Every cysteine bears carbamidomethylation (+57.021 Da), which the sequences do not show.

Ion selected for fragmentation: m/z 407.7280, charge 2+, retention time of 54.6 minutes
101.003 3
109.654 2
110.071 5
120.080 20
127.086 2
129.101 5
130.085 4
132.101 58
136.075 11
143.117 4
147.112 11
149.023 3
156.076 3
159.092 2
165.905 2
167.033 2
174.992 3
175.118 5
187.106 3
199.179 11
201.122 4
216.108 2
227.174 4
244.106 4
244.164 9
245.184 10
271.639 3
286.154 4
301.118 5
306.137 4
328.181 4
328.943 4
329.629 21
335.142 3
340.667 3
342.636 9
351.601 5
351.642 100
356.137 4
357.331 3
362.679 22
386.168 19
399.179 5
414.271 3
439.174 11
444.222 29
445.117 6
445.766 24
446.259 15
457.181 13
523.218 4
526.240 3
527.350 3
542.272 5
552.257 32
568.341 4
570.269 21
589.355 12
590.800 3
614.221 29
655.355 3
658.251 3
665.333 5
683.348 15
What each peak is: {"y(1)": 132.101, "b(5)-18": 552.257, "b(5)": 570.269, "b(6)": 683.348, "b(4)": 457.181, "b(4)-18": 439.174, "y(2)": 245.184, "b(6)-18": 665.333, "imm. H": 110.071, "a(5)": 542.272, "b(3)": 356.137, "y(2)-18": 227.174, "a(6)": 655.355}
Putative peptide: MSHTILL
Confidence: 0.90
Chemical formula: C36H63N9O10S
Theoretical neutral mass: 813.4419 Da
Mass error: -0.5 ppm
Matched intensity: 29%
Cleavages seen: 4 of 6
Specificity: one end was not made by the enzyme
Residues whose order the peaks leave open: M1-H3

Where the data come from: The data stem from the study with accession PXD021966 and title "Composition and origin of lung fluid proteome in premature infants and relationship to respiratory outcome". The sample analysed here came from Homo sapiens. Proteins were subjected to digestion with trypsin. Data were collected with HCD fragmentation on Q Exactive.